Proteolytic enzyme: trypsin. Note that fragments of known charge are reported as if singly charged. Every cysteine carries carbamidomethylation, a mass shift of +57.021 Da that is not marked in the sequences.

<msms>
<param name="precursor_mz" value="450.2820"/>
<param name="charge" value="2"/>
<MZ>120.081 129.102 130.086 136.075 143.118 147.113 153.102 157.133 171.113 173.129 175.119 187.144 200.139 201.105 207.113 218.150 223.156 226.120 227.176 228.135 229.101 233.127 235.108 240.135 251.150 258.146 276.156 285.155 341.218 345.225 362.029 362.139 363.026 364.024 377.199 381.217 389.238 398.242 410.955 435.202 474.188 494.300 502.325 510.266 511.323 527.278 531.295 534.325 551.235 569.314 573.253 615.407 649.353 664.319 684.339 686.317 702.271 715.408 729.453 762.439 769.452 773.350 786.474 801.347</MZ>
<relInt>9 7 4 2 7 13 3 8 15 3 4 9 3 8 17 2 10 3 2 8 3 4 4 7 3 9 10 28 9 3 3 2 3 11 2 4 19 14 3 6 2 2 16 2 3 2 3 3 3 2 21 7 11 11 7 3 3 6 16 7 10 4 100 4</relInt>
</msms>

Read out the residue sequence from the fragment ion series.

The precursor at m/z 450.2820, charge 2+, has a neutral mass of 898.549 Da.

y series, reading in from the C-terminus, initial value water plus a proton (19.018):
y1 147.113: +128.095 = K
y2 276.156: +129.043 = E
y3 389.238: +113.082 = L/I
y4 502.325: +113.087 = L/I
y5 615.407: +113.082 = L/I
y6 729.453: +114.046 = N
y7 786.474: +57.021 = G
Subtracting the last y ion from MH+: 113.08 = L/I

b ions, from the N-terminus, starting at a proton (1.007):
b2 171.113: +170.106 = possibly A + V, or G + L/I
b3 285.155: +114.042 = N
b4 398.242: +113.087 = L/I
b5 511.323: +113.081 = L/I
Between the last b ion and the whole peptide (MH+ - H2O): 370.22 = an unassigned stretch

The assignment is IGNLLLEK, and calculation gives its mass as 898.549 Da. The steps do not tell L from I, so the letters chosen there are not shown by the ladders.

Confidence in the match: 99%
Peak annotations: 147.113 [y(1)], 276.156 [y(2)], 389.238 [y(3)], 502.325 [y(4)], 615.407 [y(5)], 729.453 [y(6)], 786.474 [y(7)], 171.113 [b(2)], 285.155 [b(3)], 398.242 [b(4)], 511.323 [b(5)], 129.102 [y(1)-H2O], 130.086 [y(1)-NH3], 258.146 [y(2)-H2O], 769.452 [y(7)-NH3], 153.102 [b(2)-H2O], 381.217 [b(4)-NH3], 494.300 [b(5)-NH3], 143.118 [a(2)], 200.139 [NL-CO internal], 227.176 [LL internal], 228.135 [NL internal], 341.218 [NLL internal]